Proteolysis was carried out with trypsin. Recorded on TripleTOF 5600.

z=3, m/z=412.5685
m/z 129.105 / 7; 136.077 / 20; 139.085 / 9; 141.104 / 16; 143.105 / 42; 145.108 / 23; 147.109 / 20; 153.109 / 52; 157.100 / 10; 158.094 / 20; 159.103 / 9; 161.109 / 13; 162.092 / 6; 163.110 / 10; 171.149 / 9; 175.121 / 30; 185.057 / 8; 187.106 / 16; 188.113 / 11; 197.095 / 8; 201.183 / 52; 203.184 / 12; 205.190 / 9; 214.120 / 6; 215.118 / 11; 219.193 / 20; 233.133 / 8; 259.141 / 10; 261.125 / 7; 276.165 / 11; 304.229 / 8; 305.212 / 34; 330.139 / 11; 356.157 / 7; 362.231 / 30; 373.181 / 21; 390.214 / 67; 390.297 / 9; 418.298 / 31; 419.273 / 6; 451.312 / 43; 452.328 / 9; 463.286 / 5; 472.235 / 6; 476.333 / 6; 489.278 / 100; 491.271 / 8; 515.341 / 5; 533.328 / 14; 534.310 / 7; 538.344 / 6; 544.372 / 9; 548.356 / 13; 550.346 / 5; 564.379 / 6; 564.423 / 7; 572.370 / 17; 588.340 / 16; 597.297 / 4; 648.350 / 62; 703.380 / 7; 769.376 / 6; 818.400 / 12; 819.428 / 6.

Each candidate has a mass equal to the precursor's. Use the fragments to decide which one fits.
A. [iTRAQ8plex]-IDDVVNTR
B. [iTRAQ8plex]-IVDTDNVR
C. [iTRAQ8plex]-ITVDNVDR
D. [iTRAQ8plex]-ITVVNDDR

A, [iTRAQ8plex]-IDDVVNTR.

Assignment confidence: very strong, 99%
Fragment ions:
175.121 → y1
276.165 → y2
390.214 → y3
489.278 → y4
588.340 → y5
703.380 → y6
818.400 → y7
418.298 → b1
533.328 → b2
648.350 → b3
158.094 → y1-17
259.141 → y2-17
373.181 → y3-17
390.297 → a1
305.212 → whole tag